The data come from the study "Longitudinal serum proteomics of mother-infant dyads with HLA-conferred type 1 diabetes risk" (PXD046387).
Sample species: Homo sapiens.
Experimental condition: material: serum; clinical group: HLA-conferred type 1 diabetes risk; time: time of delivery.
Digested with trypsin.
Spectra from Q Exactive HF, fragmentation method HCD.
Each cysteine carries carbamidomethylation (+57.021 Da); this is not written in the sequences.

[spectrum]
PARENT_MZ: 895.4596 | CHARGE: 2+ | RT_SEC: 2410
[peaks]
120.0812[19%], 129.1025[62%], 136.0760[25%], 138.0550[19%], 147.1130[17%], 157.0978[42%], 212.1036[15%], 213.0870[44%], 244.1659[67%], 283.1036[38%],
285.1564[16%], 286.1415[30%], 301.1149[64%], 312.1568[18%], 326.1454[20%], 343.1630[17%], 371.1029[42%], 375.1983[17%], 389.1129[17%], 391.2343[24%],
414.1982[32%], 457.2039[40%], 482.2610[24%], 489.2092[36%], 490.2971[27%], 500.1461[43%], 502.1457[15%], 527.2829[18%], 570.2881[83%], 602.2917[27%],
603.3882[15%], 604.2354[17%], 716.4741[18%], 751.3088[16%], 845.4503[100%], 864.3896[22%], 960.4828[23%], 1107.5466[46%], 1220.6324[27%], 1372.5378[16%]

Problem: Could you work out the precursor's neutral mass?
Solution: Subtract 1.00728 from the m/z and multiply the result by 2: 1788.905 Da.

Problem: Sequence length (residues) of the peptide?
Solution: It has 15 residues.

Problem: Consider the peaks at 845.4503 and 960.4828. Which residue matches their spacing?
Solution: Observed 115.0325, residue mass 115.0269, matched to aspartate (D).

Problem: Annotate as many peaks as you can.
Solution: y1 +K (147.1130), y2 +P (244.1659), y7 (845.4503), y8 +D (960.4828), y9 +F (1107.5466), y10 +I (1220.6324), b1 +(carb)-I (157.0978), b2 +E (286.1415), b3 +G (343.1630), b4 +N (457.2039), b5 +L (570.2881), a1 (129.1025), PN internal (212.1036), DP internal (213.0870), EGN-H2O internal (283.1036), GNL internal (285.1564), EGN internal (301.1149), PNN internal (326.1454), EGNL internal (414.1982), PNNY internal (489.2092), PNNYL internal (602.2917), F immonium (120.0812), Y immonium (136.0760)

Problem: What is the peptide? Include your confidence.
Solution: (carb)-IEGNLIFDPNNYLPK
How sure: fairly confident
Competing matches: none close